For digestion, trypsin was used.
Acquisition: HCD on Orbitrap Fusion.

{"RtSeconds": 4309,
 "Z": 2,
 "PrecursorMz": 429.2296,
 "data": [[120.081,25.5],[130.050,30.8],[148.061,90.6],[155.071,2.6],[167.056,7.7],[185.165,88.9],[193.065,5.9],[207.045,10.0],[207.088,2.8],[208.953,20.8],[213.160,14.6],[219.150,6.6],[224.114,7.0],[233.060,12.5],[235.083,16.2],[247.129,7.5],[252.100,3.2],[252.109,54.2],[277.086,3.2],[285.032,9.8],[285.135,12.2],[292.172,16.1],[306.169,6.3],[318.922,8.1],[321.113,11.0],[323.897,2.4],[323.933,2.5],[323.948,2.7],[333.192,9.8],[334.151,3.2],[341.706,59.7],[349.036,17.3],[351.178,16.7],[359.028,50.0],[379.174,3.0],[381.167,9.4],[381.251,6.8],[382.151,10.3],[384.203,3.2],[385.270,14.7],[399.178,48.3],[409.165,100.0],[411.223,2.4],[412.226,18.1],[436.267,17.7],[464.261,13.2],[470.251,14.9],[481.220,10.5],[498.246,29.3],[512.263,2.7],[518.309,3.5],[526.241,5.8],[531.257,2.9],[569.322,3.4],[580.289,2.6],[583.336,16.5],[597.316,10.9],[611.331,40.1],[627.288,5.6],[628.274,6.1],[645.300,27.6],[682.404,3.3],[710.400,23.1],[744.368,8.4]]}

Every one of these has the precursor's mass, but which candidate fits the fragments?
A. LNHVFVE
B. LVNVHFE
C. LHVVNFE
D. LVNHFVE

Answer: D (LVNHFVE). Series b and y, matched ions: 7 for A, 6 for B, 4 for C and 10 for D.

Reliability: 0.99
Peaks accounted for: 148.061 -> y(1); 247.129 -> y(2); 531.257 -> y(4); 645.300 -> y(5); 744.368 -> y(6); 213.160 -> b(2); 464.261 -> b(4); 611.331 -> b(5); 306.169 -> b(5)^2; 710.400 -> b(6); 130.050 -> y(1)-H2O; 627.288 -> y(5)-H2O; 628.274 -> y(5)-NH3; 185.165 -> a(2); 436.267 -> a(4); 583.336 -> a(5); 682.404 -> a(6); 351.178 -> int(VNH); 384.203 -> int(HFV); 399.178 -> int(NHF); 498.246 -> int(VNHF); 120.081 -> imm(F)